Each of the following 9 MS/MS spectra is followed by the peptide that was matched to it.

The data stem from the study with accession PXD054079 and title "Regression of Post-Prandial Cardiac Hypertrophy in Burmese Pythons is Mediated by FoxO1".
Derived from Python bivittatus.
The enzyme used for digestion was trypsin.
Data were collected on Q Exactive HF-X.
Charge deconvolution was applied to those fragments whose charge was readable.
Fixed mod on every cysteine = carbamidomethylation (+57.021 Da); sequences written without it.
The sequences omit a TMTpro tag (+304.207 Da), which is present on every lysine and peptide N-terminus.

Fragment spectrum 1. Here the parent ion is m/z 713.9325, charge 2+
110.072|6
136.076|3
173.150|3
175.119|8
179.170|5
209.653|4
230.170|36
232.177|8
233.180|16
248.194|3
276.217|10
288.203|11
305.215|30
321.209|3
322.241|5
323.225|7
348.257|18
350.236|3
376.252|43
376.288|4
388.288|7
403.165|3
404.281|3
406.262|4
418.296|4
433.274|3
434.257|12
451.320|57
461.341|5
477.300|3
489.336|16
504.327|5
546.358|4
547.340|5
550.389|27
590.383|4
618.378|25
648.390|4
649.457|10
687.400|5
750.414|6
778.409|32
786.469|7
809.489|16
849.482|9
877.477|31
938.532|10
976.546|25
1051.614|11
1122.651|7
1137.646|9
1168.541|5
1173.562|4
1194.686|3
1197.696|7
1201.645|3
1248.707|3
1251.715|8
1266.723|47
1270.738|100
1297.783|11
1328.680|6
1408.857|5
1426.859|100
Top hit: ALECVVK 0.99
Residues the ladder does not order: none
Fragment ions: intact tag = 305.215 | a1 = 348.257 | b1 = 376.252 | internal LEC = 403.165 | y1 = 451.320 | a2 = 461.341 | b2 = 489.336 | y2 = 550.389 | a3 = 590.383 | b3 = 618.378 | y3 = 649.457 | a4 = 750.414 | b4 = 778.409 | y4 = 809.489 | a5 = 849.482 | b5 = 877.477 | y5 = 938.532 | b6 = 976.546 | y6 = 1051.614 | precursor = 1426.859

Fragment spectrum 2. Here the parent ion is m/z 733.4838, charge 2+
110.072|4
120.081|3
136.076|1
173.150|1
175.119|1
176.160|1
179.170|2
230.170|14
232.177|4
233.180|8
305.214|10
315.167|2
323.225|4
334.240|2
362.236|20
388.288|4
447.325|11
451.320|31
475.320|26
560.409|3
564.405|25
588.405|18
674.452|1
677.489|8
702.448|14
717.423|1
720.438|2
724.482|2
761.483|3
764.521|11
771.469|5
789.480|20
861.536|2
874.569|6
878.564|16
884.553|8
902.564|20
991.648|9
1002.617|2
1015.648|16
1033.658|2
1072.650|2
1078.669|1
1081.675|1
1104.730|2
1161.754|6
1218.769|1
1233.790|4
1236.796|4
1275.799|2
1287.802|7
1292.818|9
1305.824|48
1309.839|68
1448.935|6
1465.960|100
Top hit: GIINSILK 0.99
Residues the ladder does not order: none
Fragment ions: intact tag = 305.214 | internal INS = 315.167 | a1 = 334.240 | b1 = 362.236 | a2 = 447.325 | y1 = 451.320 | b2 = 475.320 | a3 = 560.409 | y2 = 564.405 | b3 = 588.405 | a4 = 674.452 | y3 = 677.489 | b4 = 702.448 | precursor-18(2+) = 724.482 | a5 = 761.483 | y4 = 764.521 | b5-18 = 771.469 | b5 = 789.480 | y5-17 = 861.536 | a6 = 874.569 | y5 = 878.564 | b6-18 = 884.553 | b6 = 902.564 | y6 = 991.648 | b7 = 1015.648 | y7 = 1104.730 | precursor = 1465.960

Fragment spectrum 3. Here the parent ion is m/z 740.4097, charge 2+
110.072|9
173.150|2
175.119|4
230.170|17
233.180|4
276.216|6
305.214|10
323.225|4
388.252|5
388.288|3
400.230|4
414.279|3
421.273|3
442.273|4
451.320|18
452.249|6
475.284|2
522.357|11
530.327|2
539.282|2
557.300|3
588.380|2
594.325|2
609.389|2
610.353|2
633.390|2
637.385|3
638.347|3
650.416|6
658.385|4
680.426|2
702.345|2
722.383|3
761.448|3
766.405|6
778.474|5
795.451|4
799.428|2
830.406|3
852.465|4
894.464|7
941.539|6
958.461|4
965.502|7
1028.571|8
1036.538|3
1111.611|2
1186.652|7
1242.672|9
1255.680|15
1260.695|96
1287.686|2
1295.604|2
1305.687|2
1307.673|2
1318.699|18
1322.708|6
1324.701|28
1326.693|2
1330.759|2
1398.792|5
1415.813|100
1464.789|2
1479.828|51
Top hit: M(ox)SYQQAK 0.90
Residues the ladder does not order: none
Fragment ions: intact tag = 305.214 | y1 = 451.320 | b1 = 452.249 | b2-64 = 475.284 | y2 = 522.357 | b2 = 539.282 | y3-17 = 633.390 | b3-64 = 638.347 | y3 = 650.416 | b3 = 702.345 | y4-17 = 761.448 | b4-64 = 766.405 | y4 = 778.474 | b4 = 830.406 | b5-64 = 894.464 | y5 = 941.539 | b5 = 958.461 | b6-64 = 965.502 | y6 = 1028.571 | precursor = 1479.828

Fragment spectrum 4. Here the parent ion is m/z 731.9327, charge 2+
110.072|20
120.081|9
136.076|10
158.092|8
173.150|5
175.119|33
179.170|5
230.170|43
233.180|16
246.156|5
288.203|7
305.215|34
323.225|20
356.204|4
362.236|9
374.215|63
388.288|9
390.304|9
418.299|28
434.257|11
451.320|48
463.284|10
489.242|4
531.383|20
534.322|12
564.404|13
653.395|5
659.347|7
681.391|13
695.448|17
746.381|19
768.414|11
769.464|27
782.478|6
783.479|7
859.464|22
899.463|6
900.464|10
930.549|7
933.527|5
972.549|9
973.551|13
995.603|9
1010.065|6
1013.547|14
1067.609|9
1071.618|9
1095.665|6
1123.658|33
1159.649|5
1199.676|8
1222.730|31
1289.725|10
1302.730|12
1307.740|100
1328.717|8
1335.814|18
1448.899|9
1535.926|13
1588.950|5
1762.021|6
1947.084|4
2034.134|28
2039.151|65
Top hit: GTAFSMLK 0.90
Residues the ladder does not order: none
Fragment ions: imm F = 120.081 | intact tag = 305.215 | b1 = 362.236 | y1 = 451.320 | b2 = 463.284 | b3 = 534.322 | y2 = 564.404 | a4 = 653.395 | b4 = 681.391 | y3 = 695.448 | y4 = 782.478 | b6 = 899.463

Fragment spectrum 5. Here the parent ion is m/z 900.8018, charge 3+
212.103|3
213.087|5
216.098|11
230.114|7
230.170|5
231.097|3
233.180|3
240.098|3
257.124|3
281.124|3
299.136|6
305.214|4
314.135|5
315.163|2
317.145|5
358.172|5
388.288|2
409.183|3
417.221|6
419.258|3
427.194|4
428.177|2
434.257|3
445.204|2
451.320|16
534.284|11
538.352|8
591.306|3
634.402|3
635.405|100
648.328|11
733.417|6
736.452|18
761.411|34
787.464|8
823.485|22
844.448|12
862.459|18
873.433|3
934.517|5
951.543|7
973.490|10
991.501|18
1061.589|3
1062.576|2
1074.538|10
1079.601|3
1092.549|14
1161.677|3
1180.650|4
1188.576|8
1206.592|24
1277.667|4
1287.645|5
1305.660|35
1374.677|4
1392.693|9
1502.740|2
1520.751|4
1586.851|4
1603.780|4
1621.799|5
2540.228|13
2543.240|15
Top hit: NDGGITETNVSQTQQSTPSK 0.99
Residues the ladder does not order: none
Fragment ions: internal QT-18 = 212.103 | internal TE-18 = 213.087 | internal TN = 216.098 | internal QT = 230.114 | internal TE = 231.097 | internal QQ = 257.124 | internal SQT-18 = 299.136 | intact tag = 305.214 | internal TNV = 315.163 | internal SQT = 317.145 | internal QTQ = 358.172 | b1 = 419.258 | internal SQTQ = 445.204 | y1 = 451.320 | b2 = 534.284 | y2 = 538.352 | b3 = 591.306 | y3 = 635.405 | b4 = 648.328 | a5 = 733.417 | y4 = 736.452 | b5 = 761.411 | y5 = 823.485 | b6-18 = 844.448 | b6 = 862.459 | y6-17 = 934.517 | y6 = 951.543 | b7-18 = 973.490 | b7 = 991.501 | y7-18 = 1061.589 | y7-17 = 1062.576 | b8-18 = 1074.538 | y7 = 1079.601 | b8 = 1092.549 | y8 = 1180.650 | b9-18 = 1188.576 | b9 = 1206.592 | a10 = 1277.667 | b10-18 = 1287.645 | b10 = 1305.660 | b11-18 = 1374.677 | b11 = 1392.693 | b12-18 = 1502.740 | b12 = 1520.751 | b13-18 = 1603.780 | b13 = 1621.799

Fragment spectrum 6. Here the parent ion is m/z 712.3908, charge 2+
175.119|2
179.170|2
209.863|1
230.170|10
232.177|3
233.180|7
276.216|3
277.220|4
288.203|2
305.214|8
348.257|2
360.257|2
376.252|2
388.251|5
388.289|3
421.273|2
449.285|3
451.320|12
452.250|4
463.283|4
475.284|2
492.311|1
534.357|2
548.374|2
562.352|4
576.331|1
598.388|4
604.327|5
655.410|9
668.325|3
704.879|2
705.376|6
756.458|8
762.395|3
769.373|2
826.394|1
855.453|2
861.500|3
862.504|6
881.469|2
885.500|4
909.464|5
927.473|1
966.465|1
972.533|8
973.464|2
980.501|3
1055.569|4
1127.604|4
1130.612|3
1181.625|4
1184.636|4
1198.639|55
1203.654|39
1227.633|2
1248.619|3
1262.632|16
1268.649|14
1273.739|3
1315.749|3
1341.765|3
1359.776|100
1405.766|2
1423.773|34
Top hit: M(ox)SETGFK 0.90
Residues the ladder does not order: none
Fragment ions: intact tag = 305.214 | y1 = 451.320 | b1 = 452.250 | b2-64 = 475.284 | y2 = 598.388 | b3-64 = 604.327 | y3 = 655.410 | b3 = 668.325 | b4-64 = 705.376 | y4 = 756.458 | b5-64 = 762.395 | b4 = 769.373 | b5 = 826.394 | y5 = 885.500 | b6-64 = 909.464 | y6 = 972.533 | b6 = 973.464 | precursor = 1423.773

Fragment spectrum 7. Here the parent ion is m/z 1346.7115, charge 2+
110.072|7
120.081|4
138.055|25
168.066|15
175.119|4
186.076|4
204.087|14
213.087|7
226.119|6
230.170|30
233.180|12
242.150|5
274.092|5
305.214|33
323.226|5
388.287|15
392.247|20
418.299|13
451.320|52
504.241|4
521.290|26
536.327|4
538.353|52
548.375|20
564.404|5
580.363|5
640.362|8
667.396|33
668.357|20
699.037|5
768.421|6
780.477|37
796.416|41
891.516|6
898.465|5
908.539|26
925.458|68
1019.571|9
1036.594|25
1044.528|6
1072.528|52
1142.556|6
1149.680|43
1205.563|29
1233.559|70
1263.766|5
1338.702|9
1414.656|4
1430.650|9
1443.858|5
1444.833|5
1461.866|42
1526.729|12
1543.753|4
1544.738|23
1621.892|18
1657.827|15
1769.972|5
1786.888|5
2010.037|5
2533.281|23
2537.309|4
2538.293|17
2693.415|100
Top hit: SEFQEFCPTILQQLESK 0.99
Residues the ladder does not order: C7-T9
Fragment ions: imm F = 120.081 | internal LQ = 242.150 | intact tag = 305.214 | b1 = 392.247 | y1 = 451.320 | b2 = 521.290 | y2 = 538.353 | a3 = 640.362 | y3 = 667.396 | b3 = 668.357 | a4 = 768.421 | y4 = 780.477 | b4 = 796.416 | y5-17 = 891.516 | y5 = 908.539 | b5 = 925.458 | y6-17 = 1019.571 | y6 = 1036.594 | a6 = 1044.528 | b6 = 1072.528 | y7 = 1149.680 | b9 = 1430.650 | b10-17 = 1526.729 | b10 = 1543.753

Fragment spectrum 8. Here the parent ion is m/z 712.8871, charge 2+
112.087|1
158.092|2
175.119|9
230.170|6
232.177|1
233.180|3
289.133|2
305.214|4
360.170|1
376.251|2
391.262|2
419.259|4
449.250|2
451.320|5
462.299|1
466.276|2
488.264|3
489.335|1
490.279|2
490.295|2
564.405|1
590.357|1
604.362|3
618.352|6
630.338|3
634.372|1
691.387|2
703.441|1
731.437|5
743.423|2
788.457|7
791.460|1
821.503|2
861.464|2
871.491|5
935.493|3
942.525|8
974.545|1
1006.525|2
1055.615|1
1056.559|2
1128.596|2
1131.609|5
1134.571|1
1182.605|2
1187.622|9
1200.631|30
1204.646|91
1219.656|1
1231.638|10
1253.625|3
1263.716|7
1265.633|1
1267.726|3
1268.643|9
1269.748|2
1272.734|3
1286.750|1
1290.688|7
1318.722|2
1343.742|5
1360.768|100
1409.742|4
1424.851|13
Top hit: NAQLGM(ox)ALMR 0.85 / NAQLGMALM(ox)R 0.05
Residues the ladder does not order: L8-M9
Fragment ions (top candidate): imm R-17 = 112.087 | y1-17 = 158.092 | y1 = 175.119 | y2-17 = 289.133 | intact tag = 305.214 | a1 = 391.262 | b1 = 419.259 | a2 = 462.299 | y4 = 490.279 | b2 = 490.295 | a3 = 590.357 | b3 = 618.352 | y6-64 = 630.338 | a4 = 703.441 | b4 = 731.437 | y7-64 = 743.423 | b5 = 788.457 | y8-64 = 871.491 | b6 = 935.493 | y9-64 = 942.525 | b7 = 1006.525 | b8-64 = 1055.615

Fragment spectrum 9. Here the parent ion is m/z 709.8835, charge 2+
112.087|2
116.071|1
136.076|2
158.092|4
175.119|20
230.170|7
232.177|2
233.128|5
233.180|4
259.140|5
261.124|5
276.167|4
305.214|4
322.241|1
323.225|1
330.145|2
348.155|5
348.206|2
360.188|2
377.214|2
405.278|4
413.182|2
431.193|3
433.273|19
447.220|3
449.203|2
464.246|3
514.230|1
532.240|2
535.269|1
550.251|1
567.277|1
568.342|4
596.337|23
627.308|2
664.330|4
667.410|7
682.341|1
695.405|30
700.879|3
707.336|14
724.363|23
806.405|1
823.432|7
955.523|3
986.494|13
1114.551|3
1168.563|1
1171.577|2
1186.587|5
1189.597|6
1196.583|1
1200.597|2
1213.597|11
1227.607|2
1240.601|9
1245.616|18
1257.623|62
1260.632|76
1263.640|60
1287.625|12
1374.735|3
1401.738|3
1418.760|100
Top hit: QYVPYSTTR 0.99
Residues the ladder does not order: none
Fragment ions: imm R-17 = 112.087 | imm Y = 136.076 | y1-17 = 158.092 | y1 = 175.119 | y2-17 = 259.140 | y2 = 276.167 | intact tag = 305.214 | internal PYS-18 = 330.145 | internal PYS = 348.155 | y3-17 = 360.188 | y3 = 377.214 | a1 = 405.278 | b1 = 433.273 | y4-17 = 447.220 | internal PYST = 449.203 | y4 = 464.246 | internal PYSTT = 550.251 | a2 = 568.342 | b2 = 596.337 | y5 = 627.308 | a3 = 667.410 | b3 = 695.405 | precursor-18(2+) = 700.879 | y6-17 = 707.336 | y6 = 724.363 | y7-17 = 806.405 | y7 = 823.432 | b5 = 955.523 | y8 = 986.494 | precursor = 1418.760